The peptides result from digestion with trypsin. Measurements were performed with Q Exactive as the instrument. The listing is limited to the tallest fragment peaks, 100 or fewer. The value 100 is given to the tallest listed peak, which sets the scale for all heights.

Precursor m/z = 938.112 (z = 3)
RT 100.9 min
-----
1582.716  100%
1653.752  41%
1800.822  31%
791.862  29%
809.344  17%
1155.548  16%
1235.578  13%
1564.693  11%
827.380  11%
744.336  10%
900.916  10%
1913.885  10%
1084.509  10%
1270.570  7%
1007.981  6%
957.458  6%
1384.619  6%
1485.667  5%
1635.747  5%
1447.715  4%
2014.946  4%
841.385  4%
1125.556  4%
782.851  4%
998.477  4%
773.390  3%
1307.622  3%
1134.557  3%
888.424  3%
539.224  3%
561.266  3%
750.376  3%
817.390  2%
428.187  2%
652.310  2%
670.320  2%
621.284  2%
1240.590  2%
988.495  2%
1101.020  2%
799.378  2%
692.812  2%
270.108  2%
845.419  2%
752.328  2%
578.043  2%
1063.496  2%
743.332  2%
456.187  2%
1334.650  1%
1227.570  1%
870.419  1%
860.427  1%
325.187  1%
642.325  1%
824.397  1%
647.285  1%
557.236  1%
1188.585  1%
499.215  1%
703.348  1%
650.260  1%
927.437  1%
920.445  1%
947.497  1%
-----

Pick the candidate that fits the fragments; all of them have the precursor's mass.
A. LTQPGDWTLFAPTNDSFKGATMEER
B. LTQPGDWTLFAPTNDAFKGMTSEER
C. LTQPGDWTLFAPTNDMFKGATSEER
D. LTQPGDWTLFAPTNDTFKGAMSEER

Candidate B, LTQPGDWTLFAPTNDAFKGMTSEER. Matched ions (b and y): 18 for A, 21 for B, 19 for C and 18 for D.

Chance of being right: 99%
Assignments: internal PGD (270.11), b3-H2O (325.19), internal PGDW (456.19), internal PTNDA (499.22), internal PGDWT (557.24), y5 (621.28), internal PGDWTL (670.32), y12^2 (692.81), y13^2 (743.33), y6 (752.33), y14-H2O^2 (782.85), y14^2 (791.86), y7 (809.34), y15^2 (827.38), y16^2 (900.92), y17^2 (957.46), y18^2 (1007.98), y9 (1084.51), y19^2 (1101.02), y10 (1155.55), y22^2 (1235.58), y11 (1270.57), y12 (1384.62), y13 (1485.67), y14-H2O (1564.69), y14 (1582.72), y15-H2O (1635.75), y15 (1653.75), y16 (1800.82), y18 (2014.95)